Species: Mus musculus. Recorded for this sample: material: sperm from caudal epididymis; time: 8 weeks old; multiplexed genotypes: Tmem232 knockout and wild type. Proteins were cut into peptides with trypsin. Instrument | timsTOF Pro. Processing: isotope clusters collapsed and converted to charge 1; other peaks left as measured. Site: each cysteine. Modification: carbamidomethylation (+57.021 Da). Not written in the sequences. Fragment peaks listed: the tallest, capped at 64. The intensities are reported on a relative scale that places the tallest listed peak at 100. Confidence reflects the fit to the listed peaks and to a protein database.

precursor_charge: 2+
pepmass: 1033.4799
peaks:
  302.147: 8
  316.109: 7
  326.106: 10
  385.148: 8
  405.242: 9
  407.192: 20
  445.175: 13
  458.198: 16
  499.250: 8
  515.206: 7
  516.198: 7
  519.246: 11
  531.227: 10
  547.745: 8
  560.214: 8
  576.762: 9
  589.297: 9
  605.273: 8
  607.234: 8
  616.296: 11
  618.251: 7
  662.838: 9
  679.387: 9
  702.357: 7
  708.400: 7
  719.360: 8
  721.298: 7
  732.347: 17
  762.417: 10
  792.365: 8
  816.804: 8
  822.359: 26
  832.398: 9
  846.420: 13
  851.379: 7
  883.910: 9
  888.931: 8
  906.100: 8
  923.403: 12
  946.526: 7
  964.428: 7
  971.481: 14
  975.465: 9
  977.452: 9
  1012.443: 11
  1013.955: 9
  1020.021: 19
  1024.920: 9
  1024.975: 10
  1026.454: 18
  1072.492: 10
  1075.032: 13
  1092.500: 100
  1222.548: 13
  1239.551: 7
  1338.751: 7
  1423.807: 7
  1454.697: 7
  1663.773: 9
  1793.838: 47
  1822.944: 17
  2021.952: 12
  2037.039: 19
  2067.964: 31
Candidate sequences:
1) LCPSFLQEPATPCAFGDR - 90%
Mods: only the fixed ones
Chemical formula: C90H136N24O28S2
Precursor error: +2.7 ppm
Protein match: tRNA-dihydrouridine(47) synthase [NAD(P)(+)]-like (Dus3l, Q91XI1)
Protein positions: 112-129
Species: Mus musculus
Measured neutral mass: 2064.945 Da
Fragment assignments: y7 at 822.359; y8 at 923.403; b4 at 458.198; b5 at 605.273; b7 at 846.420; b8 at 975.465; parent-NH3++ at 1024.975